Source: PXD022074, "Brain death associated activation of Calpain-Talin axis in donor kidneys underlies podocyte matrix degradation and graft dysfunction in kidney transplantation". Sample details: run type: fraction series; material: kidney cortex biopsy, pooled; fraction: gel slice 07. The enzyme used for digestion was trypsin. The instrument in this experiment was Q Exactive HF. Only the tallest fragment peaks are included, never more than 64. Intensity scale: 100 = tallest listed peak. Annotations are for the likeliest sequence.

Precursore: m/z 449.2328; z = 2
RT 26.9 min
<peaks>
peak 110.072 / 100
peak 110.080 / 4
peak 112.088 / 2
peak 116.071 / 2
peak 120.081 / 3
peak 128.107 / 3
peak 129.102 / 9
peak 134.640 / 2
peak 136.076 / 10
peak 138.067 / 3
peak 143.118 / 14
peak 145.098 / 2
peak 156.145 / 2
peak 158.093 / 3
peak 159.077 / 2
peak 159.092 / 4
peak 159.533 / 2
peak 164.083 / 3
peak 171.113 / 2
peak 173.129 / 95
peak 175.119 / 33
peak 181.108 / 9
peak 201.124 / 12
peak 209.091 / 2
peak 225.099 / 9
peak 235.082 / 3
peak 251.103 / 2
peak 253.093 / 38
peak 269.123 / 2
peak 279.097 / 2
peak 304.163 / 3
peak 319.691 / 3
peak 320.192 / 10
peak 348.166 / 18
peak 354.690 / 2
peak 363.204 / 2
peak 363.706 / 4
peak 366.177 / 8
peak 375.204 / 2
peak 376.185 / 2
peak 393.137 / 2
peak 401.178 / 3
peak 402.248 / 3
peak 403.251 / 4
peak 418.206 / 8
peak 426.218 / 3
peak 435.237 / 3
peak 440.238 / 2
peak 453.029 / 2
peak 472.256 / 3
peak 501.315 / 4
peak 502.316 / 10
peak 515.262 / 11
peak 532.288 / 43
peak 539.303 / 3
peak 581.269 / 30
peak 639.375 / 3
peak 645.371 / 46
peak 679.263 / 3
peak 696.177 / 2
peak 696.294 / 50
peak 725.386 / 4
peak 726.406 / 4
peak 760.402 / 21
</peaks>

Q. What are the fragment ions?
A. 110.072 imm H, 112.088 imm R-NH3, 136.076 imm Y, 158.093 y1-NH3, 175.119 y1, 225.099 a2, 235.082 b2-H2O, 253.093 b2, 348.166 b3-H2O, 366.177 b3, 418.206 y3-NH3, 435.237 y3, 515.262 y4-NH3, 532.288 y4, 645.371 y5, 760.402 y6

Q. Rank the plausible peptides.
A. HDLPPYR
Reliability: 99%
Alternatives: n/a

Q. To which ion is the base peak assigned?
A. At m/z 110.072: imm H, corresponding to the immonium ion of histidine.

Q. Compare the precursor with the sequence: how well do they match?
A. theoretical_mz=449.2325; error=+0.7 ppm.

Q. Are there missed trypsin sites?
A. Count: 0.